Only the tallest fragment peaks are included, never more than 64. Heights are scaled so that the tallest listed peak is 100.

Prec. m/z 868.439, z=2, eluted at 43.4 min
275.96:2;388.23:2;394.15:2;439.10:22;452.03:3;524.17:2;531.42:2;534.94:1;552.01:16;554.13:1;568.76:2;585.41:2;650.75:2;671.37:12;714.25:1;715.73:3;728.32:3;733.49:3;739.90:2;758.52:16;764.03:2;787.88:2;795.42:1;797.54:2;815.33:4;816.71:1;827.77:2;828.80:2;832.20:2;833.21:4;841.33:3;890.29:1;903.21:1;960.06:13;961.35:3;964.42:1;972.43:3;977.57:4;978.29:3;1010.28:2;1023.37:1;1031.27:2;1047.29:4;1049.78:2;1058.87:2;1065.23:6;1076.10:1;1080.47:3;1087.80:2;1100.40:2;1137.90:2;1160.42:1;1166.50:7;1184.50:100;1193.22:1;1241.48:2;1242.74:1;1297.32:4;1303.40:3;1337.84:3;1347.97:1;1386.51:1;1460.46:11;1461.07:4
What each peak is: y6 671.37, y7 758.52, y9 972.43, y11 1184.50, y13 1460.46, b3 439.10, b4 552.01, b6 764.03, b8 978.29, b9 1065.23, y11-18 1166.50, b8-17 961.35, b9-18 1047.29, a4 524.17
Top hit: [Carbamidomethyl]-AM[Oxidation]YLPDTLSPADQLK - highly likely
Modified residues: carbamidomethylation on the N-terminus and oxidation on M2
Calculated mass: 1734.8498 Da
Bond coverage: 6 of 14
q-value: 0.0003
Organism: Mus musculus
Neutral mass: 1734.863 Da
Stretches of unproven order: A1-M2, P5-D6, T7-L8, P10-K15

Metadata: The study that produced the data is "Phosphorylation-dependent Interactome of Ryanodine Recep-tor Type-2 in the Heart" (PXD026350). Sample origin: Mus musculus. Recorded for this sample: material: heart ventricle lysate. The proteins underwent trypsin digestion. The peptide ions were fragmented by CID; the mass spectrometer was LTQ Orbitrap Discovery. Low-resolution MS/MS; allow 0.5 m/z on fragment masses.